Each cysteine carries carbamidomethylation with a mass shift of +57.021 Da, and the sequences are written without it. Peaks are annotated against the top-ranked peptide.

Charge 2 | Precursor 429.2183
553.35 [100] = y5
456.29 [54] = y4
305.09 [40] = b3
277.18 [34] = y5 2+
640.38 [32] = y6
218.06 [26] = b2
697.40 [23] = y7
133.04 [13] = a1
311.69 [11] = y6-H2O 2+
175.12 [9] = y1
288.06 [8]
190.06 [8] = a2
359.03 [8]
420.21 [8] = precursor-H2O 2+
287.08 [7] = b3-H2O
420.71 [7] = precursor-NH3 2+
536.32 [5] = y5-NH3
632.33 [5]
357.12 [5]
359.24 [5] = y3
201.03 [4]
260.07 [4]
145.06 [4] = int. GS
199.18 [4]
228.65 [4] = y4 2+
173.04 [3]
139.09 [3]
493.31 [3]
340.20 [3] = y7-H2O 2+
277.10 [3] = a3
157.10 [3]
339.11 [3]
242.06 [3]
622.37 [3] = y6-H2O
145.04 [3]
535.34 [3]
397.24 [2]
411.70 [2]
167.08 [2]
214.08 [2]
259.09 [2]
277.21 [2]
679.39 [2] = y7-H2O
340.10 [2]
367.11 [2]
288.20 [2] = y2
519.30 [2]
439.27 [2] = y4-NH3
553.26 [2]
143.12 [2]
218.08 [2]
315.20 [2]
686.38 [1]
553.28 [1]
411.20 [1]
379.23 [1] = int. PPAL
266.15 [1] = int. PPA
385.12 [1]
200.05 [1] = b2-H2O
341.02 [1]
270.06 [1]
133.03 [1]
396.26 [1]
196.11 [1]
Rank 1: CGSPPALR
Assignment confidence: very strong
PTMs: only the fixed ones | Chemical formula: C35H60N12O11S | Calculated monoisotopic mass: 856.4225 Da | Bond coverage: 7 of 7 | Organism: Mus musculus

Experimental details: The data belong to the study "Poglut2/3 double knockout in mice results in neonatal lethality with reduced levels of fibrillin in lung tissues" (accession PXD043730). Source species: Mus musculus. Enzyme used for proteolysis: trypsin. The peptide ions were fragmented by HCD; the mass spectrometer was Q Exactive.